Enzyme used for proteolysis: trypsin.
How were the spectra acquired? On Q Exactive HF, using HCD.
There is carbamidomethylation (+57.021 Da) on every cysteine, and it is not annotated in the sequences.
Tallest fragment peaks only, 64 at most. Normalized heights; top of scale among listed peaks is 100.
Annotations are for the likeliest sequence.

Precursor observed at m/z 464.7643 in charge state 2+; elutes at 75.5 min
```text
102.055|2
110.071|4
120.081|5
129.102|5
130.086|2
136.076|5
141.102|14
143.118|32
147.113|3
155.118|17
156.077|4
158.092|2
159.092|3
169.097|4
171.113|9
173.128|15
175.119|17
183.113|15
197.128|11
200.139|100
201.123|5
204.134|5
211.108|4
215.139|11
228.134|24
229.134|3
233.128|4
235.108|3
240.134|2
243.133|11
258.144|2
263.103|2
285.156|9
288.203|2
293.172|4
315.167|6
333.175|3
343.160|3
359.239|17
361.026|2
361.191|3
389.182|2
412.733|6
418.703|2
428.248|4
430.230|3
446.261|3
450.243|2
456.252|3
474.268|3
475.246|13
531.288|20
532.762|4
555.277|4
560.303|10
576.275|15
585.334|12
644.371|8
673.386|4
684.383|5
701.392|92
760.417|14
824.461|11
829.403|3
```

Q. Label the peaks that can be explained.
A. 175.119: y1, 359.239: y3, 474.268: y4, 531.288: y5, 644.371: y6, 701.392: y7, 228.134: b2, 285.156: b3, 158.092: y1-NH3, 211.108: b2-NH3, 200.139: a2, 456.252: precursor-NH3 2+, 143.118: internal IG-CO, 171.113: internal IG, 343.160: internal GLGD

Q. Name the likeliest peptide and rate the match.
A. {"NIGLGDIAR": "99%"}

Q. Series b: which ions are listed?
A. b2 and b3.

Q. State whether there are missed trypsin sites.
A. None present.